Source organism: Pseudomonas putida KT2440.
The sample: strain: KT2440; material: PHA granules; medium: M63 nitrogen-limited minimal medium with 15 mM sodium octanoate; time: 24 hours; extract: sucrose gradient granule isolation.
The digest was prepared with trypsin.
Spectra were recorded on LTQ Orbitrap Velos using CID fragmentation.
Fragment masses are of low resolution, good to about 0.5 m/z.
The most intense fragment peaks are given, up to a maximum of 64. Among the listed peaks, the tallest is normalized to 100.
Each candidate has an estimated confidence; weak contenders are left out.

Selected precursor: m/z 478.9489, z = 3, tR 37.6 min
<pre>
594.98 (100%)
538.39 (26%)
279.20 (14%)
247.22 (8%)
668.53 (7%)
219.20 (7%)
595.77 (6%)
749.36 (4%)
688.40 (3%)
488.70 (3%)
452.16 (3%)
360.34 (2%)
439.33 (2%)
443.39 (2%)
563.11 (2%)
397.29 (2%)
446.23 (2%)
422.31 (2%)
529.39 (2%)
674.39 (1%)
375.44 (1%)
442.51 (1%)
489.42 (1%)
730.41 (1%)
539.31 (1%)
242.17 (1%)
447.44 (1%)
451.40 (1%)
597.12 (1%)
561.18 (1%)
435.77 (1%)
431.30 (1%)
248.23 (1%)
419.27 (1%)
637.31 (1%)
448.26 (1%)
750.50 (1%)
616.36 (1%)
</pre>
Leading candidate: VFIVVKPGM[Oxidation]TVTK [tentative, 60%]; or VFIVVKP[Oxidation]GMTVTK [tentative, 40%]
Localization is not certain.
Source protein: Long-chain-fatty-acid--CoA ligase (fadD-I, Q88EB7) | Location: 500-512 | Taxon: Pseudomonas putida | Observed mass: 1433.825 Da
Assigned peaks (top candidate): 749.36 = y7, 439.33 = y8^2, 488.70 = y9^2, 538.39 = y10^2, 247.22 = b2, 360.34 = b3, 219.20 = a2, 750.50 = y7 13C